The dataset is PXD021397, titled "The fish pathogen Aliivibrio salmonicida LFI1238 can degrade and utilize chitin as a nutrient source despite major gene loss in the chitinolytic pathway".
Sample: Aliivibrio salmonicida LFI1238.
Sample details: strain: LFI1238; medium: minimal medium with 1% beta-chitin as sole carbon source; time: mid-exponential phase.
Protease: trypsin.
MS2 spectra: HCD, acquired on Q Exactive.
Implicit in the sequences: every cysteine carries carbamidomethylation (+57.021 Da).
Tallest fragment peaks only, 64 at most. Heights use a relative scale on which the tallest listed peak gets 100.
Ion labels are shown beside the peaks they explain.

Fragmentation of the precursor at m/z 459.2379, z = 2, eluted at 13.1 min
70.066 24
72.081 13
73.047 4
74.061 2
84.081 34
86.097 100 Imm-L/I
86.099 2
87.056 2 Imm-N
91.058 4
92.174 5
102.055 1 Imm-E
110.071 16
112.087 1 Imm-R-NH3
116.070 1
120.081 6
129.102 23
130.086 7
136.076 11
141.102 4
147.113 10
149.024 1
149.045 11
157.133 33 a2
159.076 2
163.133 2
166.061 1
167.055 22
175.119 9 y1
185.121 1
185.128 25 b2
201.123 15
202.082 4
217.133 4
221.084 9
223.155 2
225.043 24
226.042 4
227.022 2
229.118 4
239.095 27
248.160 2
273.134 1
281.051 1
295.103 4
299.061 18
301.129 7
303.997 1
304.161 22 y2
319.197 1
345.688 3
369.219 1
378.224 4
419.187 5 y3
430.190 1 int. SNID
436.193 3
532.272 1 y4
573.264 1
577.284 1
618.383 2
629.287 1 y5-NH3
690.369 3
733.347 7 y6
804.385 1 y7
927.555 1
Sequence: LASNIDER
Probability: 99%
Mods: none
Chemical formula: C37H64N12O15
Monoisotopic mass: 916.4614 Da
Mass error: -0.2 ppm
Matched intensity: 37%
Bonds covered: 6 of 7
Protein: Uracil phosphoribosyltransferase (upp, B6EJU2)
Position in protein: 117-124
Precursor neutral mass: 916.461 Da